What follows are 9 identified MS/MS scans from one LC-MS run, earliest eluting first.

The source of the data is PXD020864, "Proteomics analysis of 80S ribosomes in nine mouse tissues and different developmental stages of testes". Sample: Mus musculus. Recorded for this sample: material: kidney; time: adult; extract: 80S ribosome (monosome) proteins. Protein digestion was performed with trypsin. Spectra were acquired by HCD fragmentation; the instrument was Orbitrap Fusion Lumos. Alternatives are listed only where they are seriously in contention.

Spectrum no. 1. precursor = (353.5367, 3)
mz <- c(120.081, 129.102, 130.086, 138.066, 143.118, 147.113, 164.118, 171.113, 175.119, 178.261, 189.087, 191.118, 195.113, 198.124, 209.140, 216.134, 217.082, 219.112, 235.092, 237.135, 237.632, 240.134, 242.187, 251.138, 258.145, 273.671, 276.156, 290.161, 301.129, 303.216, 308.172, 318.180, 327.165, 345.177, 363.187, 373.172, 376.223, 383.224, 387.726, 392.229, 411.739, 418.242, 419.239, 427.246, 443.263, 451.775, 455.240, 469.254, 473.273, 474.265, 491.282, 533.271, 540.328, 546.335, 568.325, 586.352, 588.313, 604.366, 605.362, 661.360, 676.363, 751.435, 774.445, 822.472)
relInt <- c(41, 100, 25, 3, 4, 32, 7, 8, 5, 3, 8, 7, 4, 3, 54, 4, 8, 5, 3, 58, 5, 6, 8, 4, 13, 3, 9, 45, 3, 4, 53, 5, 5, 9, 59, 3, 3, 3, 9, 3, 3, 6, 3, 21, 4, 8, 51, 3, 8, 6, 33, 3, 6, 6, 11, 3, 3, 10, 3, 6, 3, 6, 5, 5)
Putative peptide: HVAFLKSEK
Confidence in the match: 0.99
Fragment matches:
  120.081 imm F
  129.102 y1-18
  130.086 y1-17
  143.118 internal-VA-28
  147.113 y1
  171.113 internal-VA
  189.087 internal-SE-28
  191.118 internal-AF-28
  198.124 internal-KS-18
  209.140 a2
  216.134 internal-KS
  217.082 internal-SE
  219.112 internal-AF
  237.135 b2
  237.632 y4-17^2
  242.187 internal-LK
  258.145 y2-18
  276.156 y2
  290.161 b3-18
  308.172 b3
  318.180 internal-VAF
  345.177 y3-18
  363.187 y3
  376.223 y6^2
  383.224 b7-18^2
  392.229 b7^2
  411.739 y7^2
  427.246 a4
  455.240 b4
  473.273 y4-18
  491.282 y4
  540.328 a5
  568.325 b5
  586.352 y5-18
  604.366 y5
  751.435 y6
  822.472 y7

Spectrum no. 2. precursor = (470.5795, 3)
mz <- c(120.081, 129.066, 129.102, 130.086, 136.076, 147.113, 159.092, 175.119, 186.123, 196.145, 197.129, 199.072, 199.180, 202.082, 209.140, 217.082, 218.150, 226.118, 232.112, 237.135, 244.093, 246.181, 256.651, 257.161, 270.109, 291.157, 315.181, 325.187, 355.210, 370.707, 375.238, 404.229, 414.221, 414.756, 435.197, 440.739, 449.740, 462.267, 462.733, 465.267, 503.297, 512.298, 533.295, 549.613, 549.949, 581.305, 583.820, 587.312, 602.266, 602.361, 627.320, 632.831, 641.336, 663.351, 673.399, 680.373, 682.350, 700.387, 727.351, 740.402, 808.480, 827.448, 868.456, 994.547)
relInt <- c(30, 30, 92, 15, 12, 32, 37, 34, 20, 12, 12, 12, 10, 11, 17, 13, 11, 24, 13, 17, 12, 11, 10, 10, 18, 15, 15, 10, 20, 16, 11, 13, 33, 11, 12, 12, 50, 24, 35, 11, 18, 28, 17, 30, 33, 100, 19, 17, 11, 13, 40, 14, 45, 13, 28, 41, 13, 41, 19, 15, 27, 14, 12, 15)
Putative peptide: GADTAWKVPEHAK
Confidence in the match: 0.90
Fragment matches:
  129.066 b2
  129.102 y1-18
  130.086 y1-17
  147.113 y1
  159.092 imm W
  218.150 y2
  244.093 b3
  291.157 y5^2
  355.210 y3
  435.197 internal-PEHA
  533.295 y9^2
  581.305 y5
  583.820 y10^2
  641.336 y11^2
  663.351 y6-17
  680.373 y6
  994.547 y8

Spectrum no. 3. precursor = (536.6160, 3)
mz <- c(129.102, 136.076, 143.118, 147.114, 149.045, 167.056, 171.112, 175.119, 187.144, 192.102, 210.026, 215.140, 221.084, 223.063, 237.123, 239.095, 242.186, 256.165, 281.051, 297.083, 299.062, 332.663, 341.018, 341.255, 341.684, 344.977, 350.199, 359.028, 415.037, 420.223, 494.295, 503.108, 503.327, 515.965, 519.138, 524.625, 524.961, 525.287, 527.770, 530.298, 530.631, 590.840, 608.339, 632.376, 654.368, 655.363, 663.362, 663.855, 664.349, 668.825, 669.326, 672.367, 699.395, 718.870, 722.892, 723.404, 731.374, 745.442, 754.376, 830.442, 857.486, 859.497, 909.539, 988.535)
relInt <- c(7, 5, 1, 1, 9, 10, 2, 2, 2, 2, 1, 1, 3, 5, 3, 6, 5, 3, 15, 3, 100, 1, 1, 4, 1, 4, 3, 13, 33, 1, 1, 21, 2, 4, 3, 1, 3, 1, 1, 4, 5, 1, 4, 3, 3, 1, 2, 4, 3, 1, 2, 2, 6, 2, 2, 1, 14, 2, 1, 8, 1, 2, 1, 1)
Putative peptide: YTQGGLENLELSRK
Confidence in the match: 0.90
Fragment matches:
  129.102 y1-18
  136.076 imm Y
  147.114 y1
  237.123 a2
  503.327 y4
  608.339 y11^2
  632.376 y5
  663.362 y12-18^2
  663.855 y12-17^2
  672.367 y12^2
  722.892 y13^2
  731.374 b13^2
  745.442 y6
  859.497 y7
  988.535 y8

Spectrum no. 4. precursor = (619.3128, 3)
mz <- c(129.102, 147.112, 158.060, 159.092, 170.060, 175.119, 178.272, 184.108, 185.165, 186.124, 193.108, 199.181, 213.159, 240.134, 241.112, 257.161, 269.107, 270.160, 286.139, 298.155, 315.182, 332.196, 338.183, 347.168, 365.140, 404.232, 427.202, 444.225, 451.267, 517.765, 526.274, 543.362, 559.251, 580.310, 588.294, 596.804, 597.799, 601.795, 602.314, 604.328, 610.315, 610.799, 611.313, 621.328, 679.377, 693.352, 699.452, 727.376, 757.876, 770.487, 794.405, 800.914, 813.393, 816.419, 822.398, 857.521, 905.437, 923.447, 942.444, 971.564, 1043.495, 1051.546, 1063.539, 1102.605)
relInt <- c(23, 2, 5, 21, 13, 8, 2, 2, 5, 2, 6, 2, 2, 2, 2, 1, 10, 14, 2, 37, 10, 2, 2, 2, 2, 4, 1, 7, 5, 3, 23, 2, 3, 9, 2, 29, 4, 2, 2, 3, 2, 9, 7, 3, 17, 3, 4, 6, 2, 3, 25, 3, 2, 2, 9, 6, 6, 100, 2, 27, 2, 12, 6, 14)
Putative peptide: VIEEGSPAEKAGLLDGDR
Confidence in the match: 0.90
Fragment matches:
  175.119 y1
  185.165 a2
  213.159 b2
  347.168 y3
  621.328 y12^2
  693.352 y14^2
  727.376 y7-18
  757.876 y15^2
  813.393 y16-18^2
  816.419 y8
  822.398 y16^2
Probably co-isolated: AGKFPSLLTHNENMVAK [z=3] - y1 147.112, b3 257.161, b4 404.232, y8 942.444, y9 1043.495

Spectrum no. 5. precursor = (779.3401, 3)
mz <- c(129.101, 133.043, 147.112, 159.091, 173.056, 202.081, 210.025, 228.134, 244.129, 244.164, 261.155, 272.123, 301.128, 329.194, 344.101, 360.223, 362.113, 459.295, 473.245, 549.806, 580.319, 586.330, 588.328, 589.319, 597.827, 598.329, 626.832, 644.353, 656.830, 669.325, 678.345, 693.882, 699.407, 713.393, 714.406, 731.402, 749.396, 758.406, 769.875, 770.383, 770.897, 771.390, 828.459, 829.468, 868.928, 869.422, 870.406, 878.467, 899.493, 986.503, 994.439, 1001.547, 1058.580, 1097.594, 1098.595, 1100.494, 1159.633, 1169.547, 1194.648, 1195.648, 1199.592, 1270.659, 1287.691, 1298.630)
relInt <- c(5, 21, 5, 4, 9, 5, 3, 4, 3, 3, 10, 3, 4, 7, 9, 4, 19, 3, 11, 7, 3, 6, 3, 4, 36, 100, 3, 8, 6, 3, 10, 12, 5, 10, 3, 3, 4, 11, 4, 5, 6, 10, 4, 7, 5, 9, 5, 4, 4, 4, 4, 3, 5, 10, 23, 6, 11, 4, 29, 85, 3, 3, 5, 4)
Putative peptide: HYQMSSEADDWC(cam)IPSREPK
Confidence in the match: 0.90
Fragment matches:
  129.101 y1-18
  133.043 imm C(cam)
  147.112 y1
  159.091 imm W
  244.164 y2
  301.128 b2
  598.329 y5-18
  713.393 y6
  986.503 y8
Probably co-isolated: NSC(cam)PPTAELLGSPGR [z=2] - b2 202.081, y3 329.194, b3 362.113, y5 473.245, y6 586.330, y7 699.407, y9 899.493, y11 1097.594, y12 1194.648

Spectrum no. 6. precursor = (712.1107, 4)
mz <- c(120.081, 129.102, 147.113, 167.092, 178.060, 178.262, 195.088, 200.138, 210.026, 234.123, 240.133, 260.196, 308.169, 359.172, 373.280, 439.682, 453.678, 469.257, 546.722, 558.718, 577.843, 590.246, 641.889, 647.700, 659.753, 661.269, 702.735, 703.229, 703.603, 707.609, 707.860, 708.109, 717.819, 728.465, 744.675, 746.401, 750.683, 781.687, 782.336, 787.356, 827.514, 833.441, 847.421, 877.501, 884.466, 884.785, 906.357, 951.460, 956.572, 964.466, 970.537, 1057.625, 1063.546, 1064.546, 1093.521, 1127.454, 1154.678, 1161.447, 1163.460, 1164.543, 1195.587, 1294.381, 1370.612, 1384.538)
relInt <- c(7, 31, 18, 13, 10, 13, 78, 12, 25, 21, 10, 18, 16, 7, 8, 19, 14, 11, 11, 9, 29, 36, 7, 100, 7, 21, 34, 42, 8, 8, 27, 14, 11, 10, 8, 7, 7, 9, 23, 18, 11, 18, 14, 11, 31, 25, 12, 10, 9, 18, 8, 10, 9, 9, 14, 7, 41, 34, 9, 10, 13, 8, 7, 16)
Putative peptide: GHIEDC(cam)GHWTQIEKPTEVNQILIK
Confidence in the match: 0.99
Fragment matches:
  129.102 y1-18
  147.113 y1
  167.092 a2
  195.088 b2
  260.196 y2
  308.169 b3
  373.280 y3
  453.678 b8^2
  546.722 b9^2
  577.843 y10^2
  641.889 y11^2
  661.269 b11^2
  707.609 precursor-18^4
  707.860 precursor-17^4
  708.109 precursor-17^4 iso1
  717.819 b12^2
  728.465 y6
  744.675 b19^3
  782.336 b13^2
  787.356 b20^3
  877.501 y15^2
  884.466 y22^3
  906.357 b8
  956.572 y8
  970.537 y16^2
  1057.625 y9
  1154.678 y10

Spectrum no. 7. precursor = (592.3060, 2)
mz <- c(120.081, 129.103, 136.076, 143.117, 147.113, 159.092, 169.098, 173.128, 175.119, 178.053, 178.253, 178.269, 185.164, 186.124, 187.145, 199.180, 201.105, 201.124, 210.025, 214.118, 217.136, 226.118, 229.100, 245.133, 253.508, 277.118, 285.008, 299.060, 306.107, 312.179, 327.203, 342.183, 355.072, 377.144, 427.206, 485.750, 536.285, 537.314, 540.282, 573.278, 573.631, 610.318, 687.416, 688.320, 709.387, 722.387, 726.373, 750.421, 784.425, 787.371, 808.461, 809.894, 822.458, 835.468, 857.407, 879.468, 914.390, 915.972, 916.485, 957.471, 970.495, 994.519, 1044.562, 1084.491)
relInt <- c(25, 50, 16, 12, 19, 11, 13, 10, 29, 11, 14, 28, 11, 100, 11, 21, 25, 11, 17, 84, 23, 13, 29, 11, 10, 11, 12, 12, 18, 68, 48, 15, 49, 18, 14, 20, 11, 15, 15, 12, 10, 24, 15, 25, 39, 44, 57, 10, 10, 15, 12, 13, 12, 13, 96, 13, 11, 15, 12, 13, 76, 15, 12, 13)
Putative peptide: NVIMWLDHR
Confidence in the match: 0.99
Fragment matches:
  159.092 imm W
  175.119 y1
  186.124 a2
  214.118 b2
  217.136 internal-IM-28
  245.133 internal-IM
  312.179 y2
  327.203 b3
  427.206 y3
  485.750 y7^2
  726.373 y5
  857.407 y6
  970.495 y7

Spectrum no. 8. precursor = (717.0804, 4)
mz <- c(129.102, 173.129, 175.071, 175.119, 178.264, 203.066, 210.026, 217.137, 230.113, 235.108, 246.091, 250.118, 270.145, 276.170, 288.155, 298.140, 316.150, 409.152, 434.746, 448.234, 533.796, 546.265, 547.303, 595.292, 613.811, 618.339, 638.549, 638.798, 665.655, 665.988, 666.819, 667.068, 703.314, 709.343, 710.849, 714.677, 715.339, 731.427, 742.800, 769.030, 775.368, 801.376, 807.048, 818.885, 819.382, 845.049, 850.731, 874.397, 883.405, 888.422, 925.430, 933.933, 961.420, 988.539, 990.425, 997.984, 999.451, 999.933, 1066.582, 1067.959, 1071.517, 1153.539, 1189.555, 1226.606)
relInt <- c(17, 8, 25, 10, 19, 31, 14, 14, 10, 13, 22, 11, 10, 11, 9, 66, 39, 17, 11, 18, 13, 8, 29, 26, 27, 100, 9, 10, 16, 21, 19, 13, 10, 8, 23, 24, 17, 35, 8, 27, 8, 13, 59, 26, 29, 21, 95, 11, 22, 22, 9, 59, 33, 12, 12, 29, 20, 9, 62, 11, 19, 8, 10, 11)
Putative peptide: DSIMNYFKTESEGHC(cam)PTHIAVLC(cam)R
Confidence in the match: 0.99
Fragment matches:
  175.071 a2
  175.119 y1
  203.066 b2
  246.091 internal-MN
  276.170 internal-FK
  288.155 a3
  298.140 b3-18
  316.150 b3
  409.152 internal-MNY
  434.746 y7^2
  448.234 y3
  533.796 y9^2
  546.265 y14^3
  547.303 y4
  613.811 y10^2
  618.339 y5
  665.655 y17^3
  665.988 y17^3 iso1
  710.849 y12^2
  714.677 y18^3
  731.427 y6
  769.030 y19^3
  775.368 y13^2
  807.048 y20^3
  818.885 y14^2
  819.382 y14^2 iso1
  850.731 y21^3
  874.397 y15-18^2
  883.405 y15^2
  888.422 y22^3
  925.430 y16-17^2
  933.933 y16^2
  990.425 b17-18^2
  997.984 y17^2
  999.451 b8
  1066.582 y9
  1067.959 b18^2
  1071.517 y18^2
  1226.606 y10

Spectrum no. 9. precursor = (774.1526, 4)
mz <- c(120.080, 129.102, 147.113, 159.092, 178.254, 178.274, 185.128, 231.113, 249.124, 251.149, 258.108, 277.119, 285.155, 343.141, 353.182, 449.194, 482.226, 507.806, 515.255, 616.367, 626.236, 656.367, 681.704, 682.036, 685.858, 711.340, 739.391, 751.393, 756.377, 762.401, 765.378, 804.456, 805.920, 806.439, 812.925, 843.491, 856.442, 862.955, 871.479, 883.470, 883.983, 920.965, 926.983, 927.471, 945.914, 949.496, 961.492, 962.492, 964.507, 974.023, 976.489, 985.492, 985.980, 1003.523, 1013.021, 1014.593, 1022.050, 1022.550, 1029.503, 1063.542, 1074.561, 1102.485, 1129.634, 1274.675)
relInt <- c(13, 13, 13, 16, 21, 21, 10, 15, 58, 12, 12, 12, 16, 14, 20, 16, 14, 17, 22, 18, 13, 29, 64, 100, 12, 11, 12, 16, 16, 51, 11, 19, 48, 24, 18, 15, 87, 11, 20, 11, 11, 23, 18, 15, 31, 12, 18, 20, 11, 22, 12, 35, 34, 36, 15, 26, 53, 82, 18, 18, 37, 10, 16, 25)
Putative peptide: HIDDKVFLTTAEVISQQVSDKHLQEGR
Confidence in the match: 0.90
Fragment matches:
  120.080 imm F
  251.149 b2
  685.858 b12^2
  739.391 y6
  756.377 y13^2
  812.925 y14^2
  926.983 y16^2
  962.492 y17^2
  964.507 y8-18
  1013.021 b18^2
  1063.542 y19^2